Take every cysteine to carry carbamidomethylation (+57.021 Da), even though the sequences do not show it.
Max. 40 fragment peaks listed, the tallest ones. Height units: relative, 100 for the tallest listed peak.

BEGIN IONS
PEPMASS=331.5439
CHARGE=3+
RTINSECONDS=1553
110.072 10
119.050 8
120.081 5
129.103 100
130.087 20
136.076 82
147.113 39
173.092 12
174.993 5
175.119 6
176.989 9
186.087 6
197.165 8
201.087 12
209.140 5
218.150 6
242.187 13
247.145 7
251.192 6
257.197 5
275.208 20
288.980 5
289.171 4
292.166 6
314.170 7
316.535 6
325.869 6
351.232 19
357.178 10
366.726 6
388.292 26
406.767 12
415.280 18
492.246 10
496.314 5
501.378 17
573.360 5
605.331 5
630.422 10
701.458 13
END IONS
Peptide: YKAEILKK
Confidence: 99%
Matched intensity: 80%; Bonds covered: 7 of 7; Protein: AMSH-like protease (STAMBPL1, Q96FJ0); Protein positions: 143-150; Protein's organism: Homo sapiens; Precursor neutral mass: 991.610 Da; Residues whose order the peaks leave open: none
Assignments: 129.10 -> y1-H2O, 136.08 -> immonium Y, 147.11 -> y1, 388.29 -> y3, 275.21 -> y2, 130.09 -> y1-NH3, 351.23 -> y6++, 415.28 -> y7++, 501.38 -> y4, 701.46 -> y6, 242.19 -> internal-LK, 201.09 -> internal-AE, 173.09 -> internal-AE-CO, 406.77 -> y7-NH3++, 492.25 -> b4, 630.42 -> y5, 314.17 -> internal-AEI, 251.19 -> y4++, 325.87 -> parent-NH3+++, 292.17 -> b2, 605.33 -> b5, 257.20 -> y2-H2O

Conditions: The sample derives from Homo sapiens. The protease used was trypsin. These are HCD spectra.